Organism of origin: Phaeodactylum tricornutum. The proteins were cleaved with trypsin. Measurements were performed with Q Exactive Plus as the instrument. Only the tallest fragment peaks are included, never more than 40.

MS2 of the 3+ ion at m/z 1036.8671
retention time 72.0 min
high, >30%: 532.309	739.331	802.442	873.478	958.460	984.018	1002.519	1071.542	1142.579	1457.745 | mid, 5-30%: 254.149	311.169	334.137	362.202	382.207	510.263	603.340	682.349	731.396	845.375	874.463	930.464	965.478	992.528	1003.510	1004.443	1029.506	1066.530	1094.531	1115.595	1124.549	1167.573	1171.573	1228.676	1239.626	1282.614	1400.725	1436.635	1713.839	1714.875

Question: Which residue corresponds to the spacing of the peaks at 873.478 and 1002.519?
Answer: A gap of 129.041 fits glutamate (E), residue mass 129.043.

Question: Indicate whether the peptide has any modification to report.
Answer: No reportable modification.

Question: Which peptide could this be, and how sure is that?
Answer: KAAGDDTWILAPGVGAQGGDLLEAAQAGLNTK
Posterior probability: 0.99
Other candidates: none close

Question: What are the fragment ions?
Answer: b(3)-NH3+ = 254.149 | b(4)-NH3+ = 311.169 | y(3)+ = 362.202 | internal PGVGA = 382.207 | internal PGVGAQ = 510.263 | y(5)+ = 532.309 | y(6)+ = 603.340 | y(7)+ = 731.396 | y(8)+ = 802.442 | b(8)+ = 845.375 | y(9)+ = 873.478 | a(9)+ = 930.464 | b(9)+ = 958.460 | y(21)++ = 984.018 | y(10)+ = 1002.519 | b(10)+ = 1071.542 | y(11)+ = 1115.595 | b(11)+ = 1142.579 | y(12)+ = 1228.676 | b(12)+ = 1239.626 | y(14)+ = 1400.725 | y(15)+ = 1457.745

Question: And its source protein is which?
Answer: Orotidine 5'-phosphate decarboxylase (UMPS, A0A6G8D8D3), residues 213 to 244 (not unique: other genes encoding it, 1).

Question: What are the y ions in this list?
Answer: y3, y5, y6, y7, y8, y9, y10, y11, y12, y14, y15 and y21.

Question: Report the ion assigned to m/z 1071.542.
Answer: The identity of the m/z 1071.542 peak is b(10)+: the first 10 residues (KAAGDDTWIL), charge 1+.